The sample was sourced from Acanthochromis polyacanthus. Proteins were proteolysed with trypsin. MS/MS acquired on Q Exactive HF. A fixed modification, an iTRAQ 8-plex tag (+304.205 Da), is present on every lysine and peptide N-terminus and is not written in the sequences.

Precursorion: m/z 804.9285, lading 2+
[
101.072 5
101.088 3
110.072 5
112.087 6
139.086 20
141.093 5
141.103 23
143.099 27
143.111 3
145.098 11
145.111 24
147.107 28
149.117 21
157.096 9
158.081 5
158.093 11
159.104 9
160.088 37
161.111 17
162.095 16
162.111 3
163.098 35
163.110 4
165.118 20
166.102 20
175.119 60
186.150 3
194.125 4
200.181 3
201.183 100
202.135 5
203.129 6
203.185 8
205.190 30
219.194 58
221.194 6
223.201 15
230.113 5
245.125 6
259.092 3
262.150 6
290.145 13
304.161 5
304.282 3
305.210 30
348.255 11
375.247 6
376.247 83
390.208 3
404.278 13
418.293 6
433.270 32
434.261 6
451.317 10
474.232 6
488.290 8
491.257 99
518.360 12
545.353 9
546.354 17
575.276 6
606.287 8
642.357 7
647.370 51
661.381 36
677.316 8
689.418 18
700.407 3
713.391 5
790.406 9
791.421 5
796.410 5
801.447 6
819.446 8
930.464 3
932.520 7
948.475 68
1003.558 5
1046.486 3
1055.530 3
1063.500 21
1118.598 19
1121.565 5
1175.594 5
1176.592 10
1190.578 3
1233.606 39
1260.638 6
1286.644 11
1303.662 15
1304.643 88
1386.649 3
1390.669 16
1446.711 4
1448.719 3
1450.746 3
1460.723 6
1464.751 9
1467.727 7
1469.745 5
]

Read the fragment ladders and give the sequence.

Neutral precursor mass: 1607.842 Da, from m/z 804.9285 at charge 2+.

y ladder, read from the C-terminal end, beginning with water plus a proton (19.018):
y1 175.119: +156.101 = R
y2 262.150: +87.031 = S
y3 390.208: +128.058 = Q
y4 491.257: +101.049 = T
y5 606.287: +115.030 = D
y6 677.316: +71.029 = A
y7 790.406: +113.090 = L/I
y9 948.475: +158.069 = a gap, perhaps A + S, or G + T
y10 1063.500: +115.025 = D
y11 1176.592: +113.092 = L/I
y12 1233.606: +57.014 = G
Between the last y ion and the whole peptide (MH+): 375.24 = A with the terminal +304.21

b-ion ladder, read starting at the N-terminus, from a single proton (1.007):
b1 376.247: +375.240 = A with the terminal +304.21
b2 433.270: +57.023 = G
b3 546.354: +113.084 = L/I
b4 661.381: +115.027 = D
b6 819.446: +158.065 = a gap, perhaps A + S, or G + T
b 1118.598: +299.152 = a gap, perhaps L/I + W

These singly charged ions give only part of the sequence: AGLD[158.065]LADTQSR. L is written for L/I.

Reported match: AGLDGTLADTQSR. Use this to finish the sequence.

158.065 = GT (calculated 158.069)
Peptide mass: 1607.842 Da (calculated).

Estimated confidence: high, 99%
Ions assigned:
491.257  y4+
376.247  b1+
948.475  y9+
175.119  y1+
1233.606  y12+
661.381  b4+
433.270  b2+
305.210  cleaved tag
1063.500  y10+
1118.598  b9+
546.354  b3+
518.360  a3+
348.255  a1+
158.093  y1-NH3+
1176.592  y11+
790.406  y7+
677.316  y6+
819.446  b6+
606.287  y5+
474.232  y4-NH3+
112.087  imm. R-NH3
245.125  y2-NH3+
801.447  b6-H2O+
262.150  y2+
101.072  imm. Q
796.410  parent-NH3++
1046.486  y10-NH3+
930.464  y9-H2O+
390.208  y3+